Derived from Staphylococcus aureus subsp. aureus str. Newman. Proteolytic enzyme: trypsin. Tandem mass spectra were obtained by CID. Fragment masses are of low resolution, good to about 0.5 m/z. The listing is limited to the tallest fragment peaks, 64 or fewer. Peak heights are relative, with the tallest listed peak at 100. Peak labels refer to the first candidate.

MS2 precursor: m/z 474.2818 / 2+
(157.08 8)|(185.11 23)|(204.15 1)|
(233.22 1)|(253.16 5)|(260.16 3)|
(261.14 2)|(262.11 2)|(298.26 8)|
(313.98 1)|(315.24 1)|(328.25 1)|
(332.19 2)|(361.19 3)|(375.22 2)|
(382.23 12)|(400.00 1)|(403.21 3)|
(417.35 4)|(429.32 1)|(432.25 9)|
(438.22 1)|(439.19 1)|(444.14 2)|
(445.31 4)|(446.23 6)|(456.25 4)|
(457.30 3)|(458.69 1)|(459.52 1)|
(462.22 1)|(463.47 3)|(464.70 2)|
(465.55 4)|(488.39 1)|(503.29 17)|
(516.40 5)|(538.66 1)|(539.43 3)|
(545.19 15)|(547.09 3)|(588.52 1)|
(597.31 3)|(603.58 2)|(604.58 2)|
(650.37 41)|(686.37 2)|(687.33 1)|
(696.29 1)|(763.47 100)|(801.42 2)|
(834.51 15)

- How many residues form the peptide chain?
  9 residues in total.

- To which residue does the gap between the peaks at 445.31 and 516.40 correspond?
  Observed difference: 71.09. Matching residue: alanine (A). Residue mass: 71.04.

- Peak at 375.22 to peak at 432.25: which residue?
  The match is glycine (G): gap 57.03, residue mass 57.02.

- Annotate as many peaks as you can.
  375.22 (y3); 432.25 (y4); 503.29 (y5); 650.37 (y6); 763.47 (y7); 382.23 (y7^2+); 834.51 (y8); 185.11 (b2); 298.26 (b3); 445.31 (b4); 516.40 (b5); 686.37 (b7); 801.42 (b8); 157.08 (a2); 417.35 (a4); 687.33 (b7 13C)

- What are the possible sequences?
  - IALFAGIDK | secure

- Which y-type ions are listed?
  y3, y4, y5, y6, y7 and y8.

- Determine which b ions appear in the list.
  b2, b3, b4, b5, b7 and b8.

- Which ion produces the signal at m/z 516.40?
  At m/z 516.40: b5, corresponding to the first 5 residues (IALFA), charge 1+.

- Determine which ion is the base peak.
  The peak at m/z 763.47 is y7: the last 7 residues (LFAGIDK), charge 1+.